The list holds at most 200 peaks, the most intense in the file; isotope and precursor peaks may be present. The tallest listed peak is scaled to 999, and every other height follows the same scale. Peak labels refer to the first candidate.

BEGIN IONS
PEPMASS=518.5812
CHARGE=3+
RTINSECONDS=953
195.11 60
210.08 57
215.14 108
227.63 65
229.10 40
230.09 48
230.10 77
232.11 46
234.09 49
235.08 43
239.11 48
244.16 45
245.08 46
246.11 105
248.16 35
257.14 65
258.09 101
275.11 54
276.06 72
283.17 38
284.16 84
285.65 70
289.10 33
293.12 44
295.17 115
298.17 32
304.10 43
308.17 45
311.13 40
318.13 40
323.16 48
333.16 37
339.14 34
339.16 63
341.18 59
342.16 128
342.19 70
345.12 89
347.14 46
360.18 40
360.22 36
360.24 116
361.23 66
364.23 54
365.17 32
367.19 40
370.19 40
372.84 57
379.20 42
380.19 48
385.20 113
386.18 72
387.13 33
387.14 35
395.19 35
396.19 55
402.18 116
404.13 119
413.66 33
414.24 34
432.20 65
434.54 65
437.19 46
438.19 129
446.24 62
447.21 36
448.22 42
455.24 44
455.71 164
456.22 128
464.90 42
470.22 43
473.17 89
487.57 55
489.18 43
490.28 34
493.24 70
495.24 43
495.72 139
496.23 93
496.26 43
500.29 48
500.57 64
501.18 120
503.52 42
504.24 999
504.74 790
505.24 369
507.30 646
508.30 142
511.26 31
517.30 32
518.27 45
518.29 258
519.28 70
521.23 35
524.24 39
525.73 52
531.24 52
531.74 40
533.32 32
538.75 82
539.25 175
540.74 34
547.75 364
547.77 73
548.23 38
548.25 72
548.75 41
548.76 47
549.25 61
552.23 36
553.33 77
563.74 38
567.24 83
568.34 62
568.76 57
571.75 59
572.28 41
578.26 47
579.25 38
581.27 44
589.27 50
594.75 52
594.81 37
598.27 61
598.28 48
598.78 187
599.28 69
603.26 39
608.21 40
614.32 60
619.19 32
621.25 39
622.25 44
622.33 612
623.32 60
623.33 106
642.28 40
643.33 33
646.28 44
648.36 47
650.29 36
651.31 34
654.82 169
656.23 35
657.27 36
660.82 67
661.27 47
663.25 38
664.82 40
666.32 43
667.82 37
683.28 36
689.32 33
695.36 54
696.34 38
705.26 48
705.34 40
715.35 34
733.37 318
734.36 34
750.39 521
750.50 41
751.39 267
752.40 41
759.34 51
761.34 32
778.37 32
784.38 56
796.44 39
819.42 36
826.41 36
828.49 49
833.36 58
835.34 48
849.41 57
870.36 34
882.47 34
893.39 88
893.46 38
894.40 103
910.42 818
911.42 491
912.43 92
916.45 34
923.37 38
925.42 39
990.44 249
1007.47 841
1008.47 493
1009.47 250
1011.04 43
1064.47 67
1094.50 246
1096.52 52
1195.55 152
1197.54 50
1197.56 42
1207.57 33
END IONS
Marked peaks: 360.24 y3 +GKR, 507.30 y4 +F, 622.33 y5 +D, 750.39 y6 +Q, 910.42 y7 +C(cam), 455.71 y7²⁺, 1007.47 y8 +P, 504.24 y8²⁺, 1094.50 y9 +S, 547.75 y9²⁺, 1195.55 y10 +T, 598.28 y10²⁺, 654.82 y11²⁺ +L, 705.34 y12²⁺ +T, 246.11 b3 +GST, 490.28 y4-NH3, 733.37 y6-NH3, 893.39 y7-NH3, 990.44 y8-NH3, 495.24 y8-H2O²⁺, 495.72 y8-NH3²⁺, 538.75 y9-H2O²⁺, 539.25 y9-NH3²⁺, 589.27 y10-H2O²⁺, 696.34 y12-H2O²⁺, 341.18 b4-H2O, 215.14 internal-TL, 258.09 internal-PC(cam), 289.10 internal-C(cam)Q, 345.12 internal-SPC(cam), 448.22 internal-DFGK, 501.18 internal-PC(cam)QD, 705.26 internal-PC(cam)QDFG, 456.22 y7²⁺+i, 496.23 y8-NH3²⁺+i, 504.74 y8²⁺+i, 505.24 y8²⁺+2i, 508.30 y4+i, 548.25 y9²⁺+i, 548.75 y9²⁺+2i, 623.33 y5+i, 751.39 y6+i, 911.42 y7+i, 912.43 y7+2i, 1008.47 y8+i, 1009.47 y8+2i
Proposed peptides: {"GSTLTSPC(cam)QDFGKR": "99%"}
Modified residues: carbamidomethylation on C8
Formula: C64H104N20O23S
Intensity explained: 58%
Bond coverage: 10 of 13
Neutral mass: 1552.722 Da

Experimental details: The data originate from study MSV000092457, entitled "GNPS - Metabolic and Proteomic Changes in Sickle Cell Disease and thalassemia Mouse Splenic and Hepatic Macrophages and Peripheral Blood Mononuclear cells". Material from Mus musculus was analysed. The sample: material: spleen macrophages; health: beta-thalassemia; genotype: Hbbth3/+ (heterozygous beta1/beta2 globin deletion). The protease here was trypsin. Mass spectrometer used: timsTOF Pro 2.